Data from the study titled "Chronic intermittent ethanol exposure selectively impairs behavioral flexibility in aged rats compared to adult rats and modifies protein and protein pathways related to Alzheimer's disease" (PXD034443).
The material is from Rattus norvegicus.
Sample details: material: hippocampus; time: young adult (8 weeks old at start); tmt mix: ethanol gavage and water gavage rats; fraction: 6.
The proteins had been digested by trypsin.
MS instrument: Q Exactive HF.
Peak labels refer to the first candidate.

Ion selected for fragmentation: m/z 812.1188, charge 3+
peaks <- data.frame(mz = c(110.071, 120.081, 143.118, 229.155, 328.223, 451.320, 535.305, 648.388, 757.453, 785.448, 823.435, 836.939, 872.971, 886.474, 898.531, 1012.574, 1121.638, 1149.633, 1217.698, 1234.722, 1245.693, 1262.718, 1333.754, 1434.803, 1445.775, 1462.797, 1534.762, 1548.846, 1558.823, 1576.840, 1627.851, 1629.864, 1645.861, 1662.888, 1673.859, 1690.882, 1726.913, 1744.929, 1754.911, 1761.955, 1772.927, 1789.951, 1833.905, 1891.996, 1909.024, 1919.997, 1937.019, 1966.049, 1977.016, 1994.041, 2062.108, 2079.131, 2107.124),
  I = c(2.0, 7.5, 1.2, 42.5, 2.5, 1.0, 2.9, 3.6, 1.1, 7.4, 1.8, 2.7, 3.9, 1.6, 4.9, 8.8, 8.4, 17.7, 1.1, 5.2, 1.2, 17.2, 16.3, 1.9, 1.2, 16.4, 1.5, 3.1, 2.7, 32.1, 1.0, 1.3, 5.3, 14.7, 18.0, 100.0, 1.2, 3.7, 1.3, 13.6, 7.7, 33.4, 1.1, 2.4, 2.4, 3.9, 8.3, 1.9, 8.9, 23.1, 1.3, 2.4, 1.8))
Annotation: {"110.071": "Imm-H", "120.081": "Imm-F", "229.155": "y2", "328.223": "y3", "535.305": "b2", "648.388": "b3", "757.453": "a4", "785.448": "b4", "836.939": "b12-H2O++", "886.474": "b13-H2O++", "898.531": "b5", "1012.574": "b6", "1121.638": "a7", "1149.633": "b7", "1234.722": "a8", "1245.693": "b8-NH3", "1262.718": "b8", "1333.754": "b9", "1434.803": "a10", "1445.775": "b10-NH3", "1462.797": "b10", "1548.846": "a11", "1558.823": "b11-H2O", "1576.840": "b11", "1662.888": "a12", "1673.859": "b12-NH3", "1690.882": "b12", "1761.955": "a13", "1772.927": "b13-NH3", "1789.951": "b13", "1909.024": "a14", "1919.997": "b14-NH3", "1937.019": "b14", "1966.049": "a15", "1977.016": "b15-NH3", "1994.041": "b15", "2079.131": "a16", "2107.124": "b16"}
Leading candidate: [TMTpro]-TELHLNHLAENNVFGIVPL
Conf.: near certain, 99%
Mods: a TMTpro tag on the N-terminus; Chemical formula: C105[13C]7H177N27[15N]2O31; Calculated mass: 2433.3341 Da; Mass error: +0.2 ppm; Share of listed intensity explained: 94%; Source protein: Unconventional myosin-XVIIIa (Myo18a, D3ZFD0); Species: Rattus norvegicus; Precursor neutral mass: 2433.335 Da; Order taken from the database: T1-E2, P18-L19